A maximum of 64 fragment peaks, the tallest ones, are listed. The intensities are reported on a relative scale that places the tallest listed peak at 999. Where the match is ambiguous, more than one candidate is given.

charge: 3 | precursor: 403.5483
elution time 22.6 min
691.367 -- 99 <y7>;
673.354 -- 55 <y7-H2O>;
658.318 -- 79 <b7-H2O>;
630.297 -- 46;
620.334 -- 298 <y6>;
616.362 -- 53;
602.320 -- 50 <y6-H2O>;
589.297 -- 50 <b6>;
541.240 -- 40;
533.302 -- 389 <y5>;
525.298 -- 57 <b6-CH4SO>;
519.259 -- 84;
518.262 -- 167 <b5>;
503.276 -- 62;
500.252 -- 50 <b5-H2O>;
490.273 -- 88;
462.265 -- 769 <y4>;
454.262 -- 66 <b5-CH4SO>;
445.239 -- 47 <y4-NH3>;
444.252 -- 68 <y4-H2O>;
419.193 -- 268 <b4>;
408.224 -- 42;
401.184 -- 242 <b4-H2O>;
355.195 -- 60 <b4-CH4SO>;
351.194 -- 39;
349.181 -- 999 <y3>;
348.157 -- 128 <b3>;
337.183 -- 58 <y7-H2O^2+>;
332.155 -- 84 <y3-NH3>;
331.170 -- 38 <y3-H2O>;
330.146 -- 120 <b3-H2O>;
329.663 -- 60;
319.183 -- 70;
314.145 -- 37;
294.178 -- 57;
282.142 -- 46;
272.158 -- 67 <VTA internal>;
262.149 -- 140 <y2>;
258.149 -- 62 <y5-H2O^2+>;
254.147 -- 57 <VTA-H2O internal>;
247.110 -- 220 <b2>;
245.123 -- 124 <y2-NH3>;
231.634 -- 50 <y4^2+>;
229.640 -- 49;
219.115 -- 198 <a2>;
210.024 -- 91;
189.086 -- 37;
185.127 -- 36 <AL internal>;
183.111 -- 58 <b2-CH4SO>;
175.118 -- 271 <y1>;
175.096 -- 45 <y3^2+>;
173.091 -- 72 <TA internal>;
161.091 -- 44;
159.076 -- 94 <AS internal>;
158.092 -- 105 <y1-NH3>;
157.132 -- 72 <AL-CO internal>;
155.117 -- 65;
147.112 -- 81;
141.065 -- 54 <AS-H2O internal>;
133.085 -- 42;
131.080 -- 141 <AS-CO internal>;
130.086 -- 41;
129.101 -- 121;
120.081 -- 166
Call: M[Oxidation]VTAVASALSSR
Confidence: 99%
Theoretical neutral mass: 1207.6231 Da | Explained intensity: 81% | Bonds covered: 10 of 11

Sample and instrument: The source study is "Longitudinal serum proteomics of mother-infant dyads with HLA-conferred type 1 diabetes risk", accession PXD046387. The sample under study is from Homo sapiens. Cleaved with trypsin. These are HCD spectra acquired on Q Exactive HF.